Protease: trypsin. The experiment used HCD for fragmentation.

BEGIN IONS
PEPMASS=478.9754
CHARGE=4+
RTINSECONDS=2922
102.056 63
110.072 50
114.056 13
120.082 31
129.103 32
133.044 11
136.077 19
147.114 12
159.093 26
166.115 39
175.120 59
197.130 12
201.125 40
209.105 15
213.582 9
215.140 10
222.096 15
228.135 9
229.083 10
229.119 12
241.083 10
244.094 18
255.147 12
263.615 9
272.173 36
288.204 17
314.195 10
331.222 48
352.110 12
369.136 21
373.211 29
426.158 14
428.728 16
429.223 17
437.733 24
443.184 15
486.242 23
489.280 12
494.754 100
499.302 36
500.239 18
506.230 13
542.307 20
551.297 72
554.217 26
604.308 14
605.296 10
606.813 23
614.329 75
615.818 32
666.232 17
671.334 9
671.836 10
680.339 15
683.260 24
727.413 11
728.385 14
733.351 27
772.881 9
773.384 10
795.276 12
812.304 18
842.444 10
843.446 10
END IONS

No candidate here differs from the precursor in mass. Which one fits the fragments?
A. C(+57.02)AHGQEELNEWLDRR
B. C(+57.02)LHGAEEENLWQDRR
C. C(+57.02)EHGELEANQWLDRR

Pick A, C(+57.02)AHGQEELNEWLDRR. Totals of matched b and y ions: 16 for A, 3 for B and 4 for C.

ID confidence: 99%
Peaks accounted for: 175.120 -> y1; 331.222 -> y2; 166.115 -> y2++; 373.211 -> y5++; 437.733 -> y6++; 494.754 -> y7++; 551.297 -> y8++; 615.818 -> y9++; 680.339 -> y10++; 772.881 -> y12++; 369.136 -> b3; 426.158 -> b4; 213.582 -> b4++; 554.217 -> b5; 683.260 -> b6; 812.304 -> b7; 314.195 -> y2-NH3; 429.223 -> y3-NH3; 542.307 -> y4-NH3; 728.385 -> y5-NH3; 428.728 -> y6-H2O++; 486.242 -> y7-NH3++; 606.813 -> y9-H2O++; 671.334 -> y10-H2O++; 666.232 -> b6-NH3; 795.276 -> b7-NH3; 133.044 -> a1; 201.125 -> internal LD-CO; 209.105 -> internal AH; 228.135 -> internal LN; 229.119 -> internal LD; 244.094 -> internal NE; 500.239 -> internal QEEL; 102.056 -> imm E; 110.072 -> imm H; 159.093 -> imm W; 671.836 -> y10-H2O++ M+1; 773.384 -> y12++ M+1